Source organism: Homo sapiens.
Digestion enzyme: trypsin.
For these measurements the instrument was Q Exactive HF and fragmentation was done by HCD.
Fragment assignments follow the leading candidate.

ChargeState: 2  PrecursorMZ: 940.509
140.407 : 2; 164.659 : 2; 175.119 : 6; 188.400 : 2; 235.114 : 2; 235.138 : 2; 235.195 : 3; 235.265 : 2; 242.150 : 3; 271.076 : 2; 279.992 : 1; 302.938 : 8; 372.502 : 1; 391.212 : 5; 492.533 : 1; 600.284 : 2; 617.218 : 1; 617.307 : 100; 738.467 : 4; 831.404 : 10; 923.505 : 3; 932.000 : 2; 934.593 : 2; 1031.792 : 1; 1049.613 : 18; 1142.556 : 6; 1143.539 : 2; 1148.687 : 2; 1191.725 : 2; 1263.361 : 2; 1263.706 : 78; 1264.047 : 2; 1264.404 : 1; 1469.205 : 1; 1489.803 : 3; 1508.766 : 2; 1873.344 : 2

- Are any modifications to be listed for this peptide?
  No reportable modification.

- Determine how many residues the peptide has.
  Residues: 16.

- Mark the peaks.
  m/z 175.119: y1 +R
m/z 391.212: y3 +CL
m/z 617.307: y5 +PE
m/z 831.404: y7 +VD
m/z 1142.556: y10 +PVD
m/z 242.150: b2 +LQ
m/z 738.467: b6
m/z 934.593: b8 +PV
m/z 1049.613: b9 +D
m/z 1148.687: b10 +V
m/z 1263.706: b11 +D
m/z 1489.803: b13 +PE
m/z 600.284: y5-NH3
m/z 1508.766: y13-NH3
m/z 932.000: prec-NH3++

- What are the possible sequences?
  LQLNLRPVDVDPECLR 99%

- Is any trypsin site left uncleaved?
  None were missed.

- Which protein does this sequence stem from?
  Histone acetyltransferase KAT6A (KAT6A, Q92794), residues 760 to 775.

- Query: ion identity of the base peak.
  The signal at m/z 617.307 is annotated y5: the last 5 residues (PECLR), charge 1+.

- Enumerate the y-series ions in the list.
  y1, y3, y5, y7 and y10.